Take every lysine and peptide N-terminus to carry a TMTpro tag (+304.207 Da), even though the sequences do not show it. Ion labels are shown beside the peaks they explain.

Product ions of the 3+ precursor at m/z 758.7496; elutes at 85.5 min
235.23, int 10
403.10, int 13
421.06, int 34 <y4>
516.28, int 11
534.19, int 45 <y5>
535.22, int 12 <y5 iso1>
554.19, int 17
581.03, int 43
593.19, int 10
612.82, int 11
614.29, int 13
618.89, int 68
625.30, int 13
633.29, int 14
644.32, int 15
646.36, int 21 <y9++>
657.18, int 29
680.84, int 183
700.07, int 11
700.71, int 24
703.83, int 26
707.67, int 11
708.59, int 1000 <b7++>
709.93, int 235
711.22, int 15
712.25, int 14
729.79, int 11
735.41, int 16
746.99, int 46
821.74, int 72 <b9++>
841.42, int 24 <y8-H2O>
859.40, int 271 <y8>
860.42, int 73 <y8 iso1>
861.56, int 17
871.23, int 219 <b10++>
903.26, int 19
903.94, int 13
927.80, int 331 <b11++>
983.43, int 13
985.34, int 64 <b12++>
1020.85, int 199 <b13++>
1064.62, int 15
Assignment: TFTVTEKPEVIDASE
Confidence in the match: 0.99
Lower-ranked matches: -
Mods: only the fixed ones
Formula: C89[13C]14H166N18[15N]4O34
Precursor error: -0.8 ppm
Explained intensity: 72%
Cleavages seen: 7 of 14
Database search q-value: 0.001
Source protein: Immunoglobulin G-binding protein G (spg, P06654)
Position in protein: 277-291
Precursor neutral mass: 2273.227 Da
Cleavage: one end was not made by the enzyme

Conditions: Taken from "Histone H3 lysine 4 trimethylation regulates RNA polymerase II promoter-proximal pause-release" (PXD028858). Taxon: Mus musculus. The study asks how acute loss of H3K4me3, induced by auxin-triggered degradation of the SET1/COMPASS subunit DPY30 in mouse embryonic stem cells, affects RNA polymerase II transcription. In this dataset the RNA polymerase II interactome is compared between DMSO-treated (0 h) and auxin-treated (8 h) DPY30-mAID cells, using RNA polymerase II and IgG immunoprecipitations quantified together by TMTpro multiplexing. Recorded for this sample: strain: E14 embryonic stem cells, DPY30-mAID; material: cells; extract: immunoprecipitate; mixed conditions: vehicle (DMSO) 0 h and auxin 8 h; anti-RNA polymerase II and IgG control pull-downs. The protein sample was treated with trypsin for digestion. Instrument and fragmentation method: Orbitrap Fusion Lumos, CID. Low-resolution MS/MS; allow 0.5 m/z on fragment masses.